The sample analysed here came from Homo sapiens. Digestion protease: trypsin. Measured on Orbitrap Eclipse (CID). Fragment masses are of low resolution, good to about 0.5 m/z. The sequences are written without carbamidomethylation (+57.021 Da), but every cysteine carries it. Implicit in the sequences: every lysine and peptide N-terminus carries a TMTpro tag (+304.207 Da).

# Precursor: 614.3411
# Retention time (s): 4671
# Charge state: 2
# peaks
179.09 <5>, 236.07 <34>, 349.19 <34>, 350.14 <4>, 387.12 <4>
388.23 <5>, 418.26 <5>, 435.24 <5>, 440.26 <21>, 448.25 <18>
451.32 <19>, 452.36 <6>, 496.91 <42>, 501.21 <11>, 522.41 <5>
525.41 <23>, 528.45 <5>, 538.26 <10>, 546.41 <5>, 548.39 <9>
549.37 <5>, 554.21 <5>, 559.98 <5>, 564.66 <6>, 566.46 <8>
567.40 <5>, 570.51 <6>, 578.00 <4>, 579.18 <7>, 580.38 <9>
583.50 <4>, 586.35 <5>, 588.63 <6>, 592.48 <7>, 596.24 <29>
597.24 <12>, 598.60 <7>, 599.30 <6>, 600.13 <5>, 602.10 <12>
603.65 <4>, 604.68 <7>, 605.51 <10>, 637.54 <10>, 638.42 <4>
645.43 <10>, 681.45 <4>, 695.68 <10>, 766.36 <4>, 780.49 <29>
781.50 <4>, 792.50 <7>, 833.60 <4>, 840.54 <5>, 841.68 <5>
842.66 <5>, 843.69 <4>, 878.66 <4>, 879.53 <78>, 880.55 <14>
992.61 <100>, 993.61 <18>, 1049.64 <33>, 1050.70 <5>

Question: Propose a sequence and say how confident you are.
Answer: {"FQSIVIGC": "99%"}

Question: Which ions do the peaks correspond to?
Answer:
179.09  y1
236.07  y2
349.19  y3
350.14  y3 isotope
448.25  y4
580.38  b2
605.51  prec-H2O++
780.49  b4
781.50  b4 isotope
879.53  b5
880.55  b5 isotope
992.61  b6
993.61  b6 isotope
1049.64  b7
1050.70  b7 isotope

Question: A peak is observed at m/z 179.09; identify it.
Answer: m/z 179.09 is identified as y1, representing the last residue (C), charge 1+.

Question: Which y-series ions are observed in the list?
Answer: y1, y2, y3 and y4.